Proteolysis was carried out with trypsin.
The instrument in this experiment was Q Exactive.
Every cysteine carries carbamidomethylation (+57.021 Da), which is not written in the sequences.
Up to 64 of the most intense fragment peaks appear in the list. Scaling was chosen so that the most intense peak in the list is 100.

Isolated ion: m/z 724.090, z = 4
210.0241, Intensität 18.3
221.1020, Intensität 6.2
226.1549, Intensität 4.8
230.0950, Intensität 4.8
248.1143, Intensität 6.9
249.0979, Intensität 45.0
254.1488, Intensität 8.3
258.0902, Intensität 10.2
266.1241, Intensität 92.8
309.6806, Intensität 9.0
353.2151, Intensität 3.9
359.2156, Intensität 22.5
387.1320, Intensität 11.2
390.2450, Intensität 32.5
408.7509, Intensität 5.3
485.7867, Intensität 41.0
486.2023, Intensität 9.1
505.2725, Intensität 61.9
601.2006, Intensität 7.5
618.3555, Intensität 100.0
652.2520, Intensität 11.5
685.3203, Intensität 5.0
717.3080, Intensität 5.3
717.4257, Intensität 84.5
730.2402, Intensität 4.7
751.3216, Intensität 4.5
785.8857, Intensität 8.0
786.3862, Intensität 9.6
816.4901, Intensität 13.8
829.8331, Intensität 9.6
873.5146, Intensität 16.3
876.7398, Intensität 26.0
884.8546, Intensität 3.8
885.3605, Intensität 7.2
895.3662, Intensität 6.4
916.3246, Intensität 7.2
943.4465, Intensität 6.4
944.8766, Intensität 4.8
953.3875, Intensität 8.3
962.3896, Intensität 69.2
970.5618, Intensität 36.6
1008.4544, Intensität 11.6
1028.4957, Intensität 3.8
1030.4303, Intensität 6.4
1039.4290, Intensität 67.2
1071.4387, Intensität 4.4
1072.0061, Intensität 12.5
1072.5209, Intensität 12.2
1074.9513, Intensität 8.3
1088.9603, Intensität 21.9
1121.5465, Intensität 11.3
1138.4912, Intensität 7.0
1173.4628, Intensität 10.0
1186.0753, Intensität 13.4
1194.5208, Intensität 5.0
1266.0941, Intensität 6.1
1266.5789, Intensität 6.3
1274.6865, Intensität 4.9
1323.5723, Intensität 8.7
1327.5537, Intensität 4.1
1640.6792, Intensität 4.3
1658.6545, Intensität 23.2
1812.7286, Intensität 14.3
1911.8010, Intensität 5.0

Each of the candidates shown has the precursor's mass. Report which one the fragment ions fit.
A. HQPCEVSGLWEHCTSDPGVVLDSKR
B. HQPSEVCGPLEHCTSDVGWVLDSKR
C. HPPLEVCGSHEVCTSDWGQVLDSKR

The answer is A, HQPCEVSGLWEHCTSDPGVVLDSKR.

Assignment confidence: very high, 99%
Matched peaks:
618.3555  y5
266.1241  b2
717.4257  y6
962.3896  b16 2+
1039.4290  b18 2+
505.2725  y4
249.0979  b2-NH3
485.7867  y9 2+
970.5618  y9
390.2450  y3
876.7398  y23 3+
359.2156  y6 2+
1088.9603  b19 2+
873.5146  y8
816.4901  y7
1186.0753  y21 2+
1072.0061  y19 2+
1008.4544  b9
652.2520  b5
1121.5465  y20 2+
387.1320  int PCE
258.0902  int PC
786.3862  y14 2+ iso1
486.2023  int PCEV
309.6806  y5 2+
1323.5723  b11
254.1488  int PGV
953.3875  b16-H2O 2+
785.8857  y14 2+
1138.4912  b20 2+
248.1143  b2-H2O
1030.4303  b18-H2O 2+
895.3662  b8
943.4465  y16 2+
1266.0941  y22 2+
408.7509  y7 2+
1194.5208  b10
230.0950  int PC-CO
751.3216  b6
353.2151  int PGVV
1028.4957  y18 2+